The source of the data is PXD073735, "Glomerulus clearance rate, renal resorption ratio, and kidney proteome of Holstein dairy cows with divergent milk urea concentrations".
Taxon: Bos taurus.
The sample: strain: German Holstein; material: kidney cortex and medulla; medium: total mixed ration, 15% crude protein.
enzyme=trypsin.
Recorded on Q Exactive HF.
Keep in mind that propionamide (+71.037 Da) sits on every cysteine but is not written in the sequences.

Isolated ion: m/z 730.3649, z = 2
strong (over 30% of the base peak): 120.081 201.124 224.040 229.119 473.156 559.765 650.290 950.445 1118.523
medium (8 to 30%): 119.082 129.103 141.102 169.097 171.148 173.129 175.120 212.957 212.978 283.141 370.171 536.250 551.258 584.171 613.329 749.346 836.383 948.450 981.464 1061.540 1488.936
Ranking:
#1 DLLPANSVNP(ox)M(ox)TR (75%)
Neutral mass: 1458.715 Da
Assignments:
- 141.102: internal-PA-CO
- 169.097: internal-PA
- 175.120: y1
- 201.124: a2
- 229.119: b2
- 283.141: internal-PAN
- 370.171: internal-PANS
- 536.250: y4
- 551.258: y10-NH3^2
- 559.765: y10^2
- 650.290: y5
- 836.383: y7
- 950.445: y8
- 1118.523: y10